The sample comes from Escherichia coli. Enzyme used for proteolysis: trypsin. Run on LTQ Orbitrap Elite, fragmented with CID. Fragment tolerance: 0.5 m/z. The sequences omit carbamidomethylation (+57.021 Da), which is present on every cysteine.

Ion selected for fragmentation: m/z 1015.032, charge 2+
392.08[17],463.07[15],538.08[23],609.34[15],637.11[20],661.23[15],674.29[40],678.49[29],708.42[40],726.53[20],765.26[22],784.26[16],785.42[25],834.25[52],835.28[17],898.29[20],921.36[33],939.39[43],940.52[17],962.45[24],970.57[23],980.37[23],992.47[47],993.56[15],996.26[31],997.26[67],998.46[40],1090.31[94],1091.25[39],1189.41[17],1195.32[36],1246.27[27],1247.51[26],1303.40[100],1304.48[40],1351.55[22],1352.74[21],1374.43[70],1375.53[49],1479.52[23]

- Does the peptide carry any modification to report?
  None.

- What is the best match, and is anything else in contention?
  1. LATAAGAVAGGVAGQGVQSAMNK, very strong

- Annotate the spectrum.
  392.08 -> y3; 463.07 -> y4; 538.08 -> b7-H2O; 637.11 -> b8-H2O; 661.23 -> y6-NH3; 765.26 -> b10-H2O; 834.25 -> y8; 835.28 -> y8 13C; 921.36 -> b12-H2O; 939.39 -> b12; 940.52 -> b12 13C; 962.45 -> y9; 1090.31 -> y11; 1091.25 -> y11 13C; 1189.41 -> y12; 1195.32 -> b15; 1246.27 -> y13; 1303.40 -> y14; 1304.48 -> y14 13C; 1351.55 -> b17; 1352.74 -> b17 13C; 1374.43 -> y15; 1375.53 -> y15 13C; 1479.52 -> b18

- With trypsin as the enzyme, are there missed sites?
  There are none.

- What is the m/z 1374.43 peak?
  m/z: 1374.43 | Ion: y15 | Description: the last 15 residues (AGGVAGQGVQSAMNK), charge 1+

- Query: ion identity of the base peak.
  The identity of the m/z 1303.40 peak is y14: the last 14 residues (GGVAGQGVQSAMNK), charge 1+.

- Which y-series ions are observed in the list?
  y3, y4, y8, y9, y11, y12, y13, y14 and y15.